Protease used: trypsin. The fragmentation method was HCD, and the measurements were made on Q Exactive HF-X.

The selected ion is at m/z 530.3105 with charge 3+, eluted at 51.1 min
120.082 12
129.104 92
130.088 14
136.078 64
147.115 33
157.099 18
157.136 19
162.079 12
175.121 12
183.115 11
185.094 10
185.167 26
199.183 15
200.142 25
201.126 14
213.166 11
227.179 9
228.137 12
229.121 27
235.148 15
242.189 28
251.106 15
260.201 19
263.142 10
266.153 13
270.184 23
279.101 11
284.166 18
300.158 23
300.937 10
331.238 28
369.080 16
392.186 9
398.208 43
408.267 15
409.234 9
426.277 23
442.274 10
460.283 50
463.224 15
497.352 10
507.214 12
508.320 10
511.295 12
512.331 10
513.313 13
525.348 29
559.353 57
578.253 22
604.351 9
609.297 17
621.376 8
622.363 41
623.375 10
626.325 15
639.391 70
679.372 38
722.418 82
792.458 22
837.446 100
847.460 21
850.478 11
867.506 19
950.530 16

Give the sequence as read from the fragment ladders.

Charge 3+ and m/z 530.3105 put the neutral mass of the precursor at 1587.910 Da.

In the y series, reading runs from the C-terminus and begins at water plus a proton (19.018):
y1 147.115: +128.097 = K
y2 260.201: +113.086 = L/I
y3 331.238: +71.037 = A
y4 460.283: +129.045 = E
y5 559.353: +99.070 = V
y6 722.418: +163.065 = Y
y7 837.446: +115.028 = D
y8 950.530: +113.084 = L/I
Beyond the last y ion, up to the whole peptide (MH+): 638.39 = a gap of unknown composition

b ladder, read from the N-terminal end, beginning with a proton (1.007):
b2 242.189: +241.182 = a gap that fits K + L/I (order open)
b4 426.277: +184.088 = a gap that fits P + S (order open)
b5 525.348: +99.071 = V
b6 639.391: +114.043 = N
b8 867.506: +228.115 = a gap that fits D + L/I, or E + V (order open)

What the steps support is [241.182 Da][184.088 Da]VNLDYVEALK; they leave the rest open. L = Leu or Ile.

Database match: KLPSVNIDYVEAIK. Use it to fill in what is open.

- KL: calculated 241.179, observed 241.182
- PS: calculated 184.085, observed 184.088
Calculated mass 1587.887 Da; observed 1587.910 Da.

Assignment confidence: 99%
Peak identities: 129.104: y1-H2O+; 130.088: y1-NH3+; 136.078: imm Y; 147.115: y1+; 157.099: internal-PS-CO; 185.094: internal-PS; 200.142: internal-NI-CO; 201.126: internal-ID-CO; 228.137: internal-NI; 229.121: internal-ID; 235.148: internal-YV-CO; 242.189: b2+; 251.106: internal-DY-CO; 260.201: y2+; 263.142: internal-YV; 266.153: internal-PSV-H2O; 279.101: internal-DY; 284.166: internal-PSV; 300.158: internal-VEA; 331.238: y3+; 392.186: internal-IDY; 398.208: internal-PSVN; 408.267: b4-H2O+; 426.277: b4+; 442.274: y4-H2O+; 460.283: y4+; 463.224: internal-YVEA; 497.352: a5+; 507.214: internal-DYVE; 508.320: b5-NH3+; 511.295: internal-PSVNI; 525.348: b5+; 559.353: y5+; 621.376: b6-H2O+; 622.363: b6-NH3+; 626.325: internal-PSVNID; 639.391: b6+; 722.418: y6+; 837.446: y7+; 850.478: b8-NH3+; 867.506: b8+; 950.530: y8+